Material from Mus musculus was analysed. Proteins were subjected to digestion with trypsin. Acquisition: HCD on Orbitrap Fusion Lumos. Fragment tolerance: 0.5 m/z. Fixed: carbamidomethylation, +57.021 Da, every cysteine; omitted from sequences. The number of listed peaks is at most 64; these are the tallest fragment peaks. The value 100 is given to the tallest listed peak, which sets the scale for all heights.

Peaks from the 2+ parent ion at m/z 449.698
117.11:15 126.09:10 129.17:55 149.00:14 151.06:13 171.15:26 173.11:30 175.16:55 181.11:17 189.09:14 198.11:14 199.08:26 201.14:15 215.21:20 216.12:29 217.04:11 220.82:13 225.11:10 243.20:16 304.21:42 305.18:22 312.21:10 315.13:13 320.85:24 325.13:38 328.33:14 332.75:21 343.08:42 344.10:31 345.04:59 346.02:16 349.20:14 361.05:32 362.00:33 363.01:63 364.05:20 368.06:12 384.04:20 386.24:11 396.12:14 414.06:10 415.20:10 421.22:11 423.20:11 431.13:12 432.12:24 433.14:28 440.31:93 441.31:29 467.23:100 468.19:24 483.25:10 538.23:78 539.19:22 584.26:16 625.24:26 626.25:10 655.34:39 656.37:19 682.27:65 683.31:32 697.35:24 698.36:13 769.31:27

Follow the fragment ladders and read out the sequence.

For precursor m/z 449.698 and charge 2+: neutral mass 897.381 Da.

y series (read from the C-terminus; start 19.018, water plus a proton):
y1 175.16: +156.14 = R
y2 304.21: +129.05 = E
y3 467.23: +163.02 = Y
y4 538.23: +71.00 = A
y5 625.24: +87.01 = S
y6 682.27: +57.03 = G
y7 769.31: +87.04 = S
Mass difference, last y ion to MH+: 129.08 = E

b ladder as read from the N-terminus, with a proton (1.007) as the base:
b2 217.04: +216.03 = possibly D + T, or E + S (order not shown)
b4 361.05: +144.01 = possibly G + S (order not shown)
b5 432.12: +71.07 = A
From: last b ion; to: whole peptide (MH+ - H2O); difference: 448.26 = a stretch of undetermined residues

The matched peptide is ESGSAYER, calculated mass 897.383 Da.

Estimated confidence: confident, 99%
Ion assignments: y1 at 175.16; a2 at 189.09; b2-H2O at 199.08; b2 at 217.04; y2 at 304.21; b4-H2O at 343.08; b4 at 361.05; b5 at 432.12; prec-H2O++ at 440.31; y3 at 467.23; y3 iso1 at 468.19; y4 at 538.23; y4 iso1 at 539.19; y5 at 625.24; y5 iso1 at 626.25; y6 at 682.27; y6 iso1 at 683.31; y7 at 769.31